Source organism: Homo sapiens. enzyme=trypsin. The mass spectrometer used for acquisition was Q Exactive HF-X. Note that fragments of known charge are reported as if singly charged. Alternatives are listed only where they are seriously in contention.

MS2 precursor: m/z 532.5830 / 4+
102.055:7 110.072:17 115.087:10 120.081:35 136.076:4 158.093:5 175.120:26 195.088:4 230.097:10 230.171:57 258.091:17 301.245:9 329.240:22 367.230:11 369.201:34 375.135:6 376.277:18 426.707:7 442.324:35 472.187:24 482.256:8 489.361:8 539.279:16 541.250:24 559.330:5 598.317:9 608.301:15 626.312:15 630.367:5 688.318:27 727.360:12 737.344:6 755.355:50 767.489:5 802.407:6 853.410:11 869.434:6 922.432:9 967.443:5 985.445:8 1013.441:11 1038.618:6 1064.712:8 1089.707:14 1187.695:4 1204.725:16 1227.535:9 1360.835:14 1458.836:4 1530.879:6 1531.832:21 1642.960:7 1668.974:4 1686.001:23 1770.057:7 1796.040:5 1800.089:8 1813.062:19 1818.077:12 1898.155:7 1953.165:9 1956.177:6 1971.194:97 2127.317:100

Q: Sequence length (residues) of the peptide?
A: Residue count: 12.

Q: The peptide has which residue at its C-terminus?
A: That is lysine (K).

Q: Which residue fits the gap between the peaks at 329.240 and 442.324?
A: Measured gap 113.084 versus residue mass 113.084: a match to leucine or isoleucine (L/I).

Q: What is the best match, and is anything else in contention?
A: (tmt)-VIPLDRDNK(tmt)ELK(tmt)
Estimated confidence: 99%

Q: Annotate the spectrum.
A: 102.055 [imm E], 230.171 [tag ion], 301.245 [a1], 329.240 [b1], 376.277 [y1], 442.324 [b2], 489.361 [y2], 767.489 [b5], 1038.618 [b7], 1089.707 [y5], 1204.725 [y6], 1360.835 [y7], 1458.836 [y8-NH3], 1668.974 [y10-NH3], 1686.001 [y10], 2127.317 [parent]